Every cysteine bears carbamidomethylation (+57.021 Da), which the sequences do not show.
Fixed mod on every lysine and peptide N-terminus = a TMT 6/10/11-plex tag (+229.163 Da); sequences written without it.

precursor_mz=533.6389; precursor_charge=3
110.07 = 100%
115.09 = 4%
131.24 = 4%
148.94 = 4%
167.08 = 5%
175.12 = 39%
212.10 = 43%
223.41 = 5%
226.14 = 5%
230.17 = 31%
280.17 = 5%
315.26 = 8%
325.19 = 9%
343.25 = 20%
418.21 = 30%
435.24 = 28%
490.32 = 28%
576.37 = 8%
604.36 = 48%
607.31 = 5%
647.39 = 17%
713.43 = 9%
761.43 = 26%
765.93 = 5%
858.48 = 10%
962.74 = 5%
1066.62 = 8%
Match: LFNHPNIVPYR
Posterior probability: 99%
Theoretical neutral mass: 1597.8932 Da
Precursor mass error: +1.1 ppm
Explained intensity: 87%
Cleavages seen: 8 of 10
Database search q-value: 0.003
Protein match: STE20-related kinase adapter protein alpha (STRADA, Q7RTN6)
Taxon: Homo sapiens
Measured neutral mass: 1597.895 Da
Residues the ladder does not order: I7-V8, P9-Y10
Fragment annotation:
* 110.07 = Imm-H
* 175.12 = y1
* 212.10 = int. PN
* 230.17 = tag ion
* 315.26 = a1
* 325.19 = int. PNI
* 343.25 = b1
* 418.21 = y3-NH3
* 435.24 = y3
* 490.32 = b2
* 576.37 = a3
* 604.36 = b3
* 647.39 = y5
* 761.43 = y6
* 858.48 = y7

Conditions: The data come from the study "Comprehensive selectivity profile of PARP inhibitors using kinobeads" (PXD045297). organism=Homo sapiens. The sample: material: lysate mix of HEK293, K-562, HepG2 cells and placenta; method: kinobeads pull-down, TMT labelled. The enzyme used for digestion was trypsin.